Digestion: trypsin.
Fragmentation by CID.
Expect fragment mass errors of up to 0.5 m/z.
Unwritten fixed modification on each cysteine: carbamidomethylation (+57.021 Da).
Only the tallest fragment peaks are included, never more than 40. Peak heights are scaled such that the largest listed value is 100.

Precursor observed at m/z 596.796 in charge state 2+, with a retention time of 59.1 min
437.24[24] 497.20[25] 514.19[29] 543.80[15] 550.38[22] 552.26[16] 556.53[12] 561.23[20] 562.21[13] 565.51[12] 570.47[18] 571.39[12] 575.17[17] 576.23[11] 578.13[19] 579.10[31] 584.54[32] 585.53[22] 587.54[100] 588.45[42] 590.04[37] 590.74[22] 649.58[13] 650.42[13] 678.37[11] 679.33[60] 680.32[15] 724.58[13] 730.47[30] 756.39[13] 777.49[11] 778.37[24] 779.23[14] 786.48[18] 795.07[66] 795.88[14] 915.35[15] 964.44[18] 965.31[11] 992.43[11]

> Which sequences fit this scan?
LDDAVELFDR
Conf.: 99%

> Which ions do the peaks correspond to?
y_3 at 437.24; b_5 at 514.19; y_4 at 550.38; prec-H2O(2+) at 587.54; y_5 at 679.33; y_5 iso1 at 680.32; b_7 at 756.39; y_6 at 778.37; y_6 iso1 at 779.23; y_8 at 964.44; y_8 iso1 at 965.31

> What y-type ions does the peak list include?
y3, y4, y5, y6 and y8.